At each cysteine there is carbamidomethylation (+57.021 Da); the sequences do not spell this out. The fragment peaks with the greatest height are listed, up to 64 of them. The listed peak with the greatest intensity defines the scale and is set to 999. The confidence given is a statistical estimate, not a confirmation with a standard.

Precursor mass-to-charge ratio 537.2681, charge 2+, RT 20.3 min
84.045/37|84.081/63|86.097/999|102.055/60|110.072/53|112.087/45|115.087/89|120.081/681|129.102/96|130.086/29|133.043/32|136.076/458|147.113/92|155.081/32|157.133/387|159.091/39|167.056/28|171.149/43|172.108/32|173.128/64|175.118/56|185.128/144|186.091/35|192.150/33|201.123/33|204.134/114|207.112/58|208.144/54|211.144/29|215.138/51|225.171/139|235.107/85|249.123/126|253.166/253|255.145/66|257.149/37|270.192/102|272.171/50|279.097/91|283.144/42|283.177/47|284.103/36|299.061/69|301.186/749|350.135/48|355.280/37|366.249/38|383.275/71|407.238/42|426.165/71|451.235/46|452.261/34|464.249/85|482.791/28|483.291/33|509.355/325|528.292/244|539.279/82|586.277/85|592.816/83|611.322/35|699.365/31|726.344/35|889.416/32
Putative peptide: LAYDFYPGK
Confidence: near certain
Chemical formula: C53H72N10O14; Error: -1.2 ppm; Intensity explained: 60%; Termini: one end was not made by the enzyme
Peak identities: 84.08 -> immonium K-NH3 | 86.10 -> immonium L/I | 120.08 -> immonium F | 129.10 -> y1-H2O+ | 130.09 -> y1-NH3+ | 136.08 -> immonium Y | 147.11 -> y1+ | 155.08 -> int PG | 157.13 -> a2+ | 185.13 -> b2+ | 204.13 -> y2+ | 207.11 -> int AY-CO | 235.11 -> int AY | 279.10 -> int YD | 283.18 -> y3-H2O+ | 301.19 -> y3+ | 350.14 -> int AYD | 426.17 -> int YDF | 464.25 -> y4+ | 611.32 -> y5+ | 726.34 -> y6+ | 889.42 -> y7+

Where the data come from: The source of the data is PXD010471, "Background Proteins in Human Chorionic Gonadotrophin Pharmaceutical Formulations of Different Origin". The biological source of the sample is Homo sapiens. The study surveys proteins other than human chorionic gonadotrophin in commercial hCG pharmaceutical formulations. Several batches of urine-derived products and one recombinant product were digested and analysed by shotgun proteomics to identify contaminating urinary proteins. Cleaved with trypsin. Acquired on Q Exactive with HCD.